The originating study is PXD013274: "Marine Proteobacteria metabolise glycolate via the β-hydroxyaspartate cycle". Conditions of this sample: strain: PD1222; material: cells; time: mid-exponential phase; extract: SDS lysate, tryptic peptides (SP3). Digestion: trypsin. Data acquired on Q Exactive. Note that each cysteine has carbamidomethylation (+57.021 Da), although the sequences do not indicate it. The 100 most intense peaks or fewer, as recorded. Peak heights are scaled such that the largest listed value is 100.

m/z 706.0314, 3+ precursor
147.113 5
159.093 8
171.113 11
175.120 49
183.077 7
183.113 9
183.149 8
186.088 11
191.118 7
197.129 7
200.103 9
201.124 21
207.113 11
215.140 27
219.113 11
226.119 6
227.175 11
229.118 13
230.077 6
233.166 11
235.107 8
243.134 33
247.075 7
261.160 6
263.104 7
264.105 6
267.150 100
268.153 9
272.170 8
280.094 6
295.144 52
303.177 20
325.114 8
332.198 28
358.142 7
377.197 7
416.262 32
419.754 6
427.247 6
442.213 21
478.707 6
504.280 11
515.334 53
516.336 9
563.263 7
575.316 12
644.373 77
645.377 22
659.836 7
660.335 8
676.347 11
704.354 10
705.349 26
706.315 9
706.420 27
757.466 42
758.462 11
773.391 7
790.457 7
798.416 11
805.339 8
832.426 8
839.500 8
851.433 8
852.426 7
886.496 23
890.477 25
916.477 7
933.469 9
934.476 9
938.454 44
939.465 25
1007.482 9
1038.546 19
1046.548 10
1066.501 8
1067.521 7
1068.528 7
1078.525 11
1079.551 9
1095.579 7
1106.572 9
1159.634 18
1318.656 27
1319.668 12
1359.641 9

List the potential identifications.
FFFIKDPDGYEIEVLQR
Certainty: very high, 99%

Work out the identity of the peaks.
175.120 y1, 303.177 y2, 416.262 y3, 515.334 y4, 644.373 y5, 757.466 y6, 886.496 y7, 1106.572 y9, 1318.656 y11, 659.836 y11^2, 295.144 b2, 442.213 b3, 798.416 b6, 1067.521 b9, 1359.641 b11, 267.150 a2, 201.124 int. EV-CO, 215.140 int. EI-CO, 229.118 int. EV, 233.166 int. FI-CO, 243.134 int. EI, 261.160 int. FI, 504.280 int. FIKD, 268.153 a2+i, 516.336 y4+i, 645.377 y5+i, 660.335 y11^2+i, 758.462 y6+i, 1068.528 b9+i, 1319.668 y11+i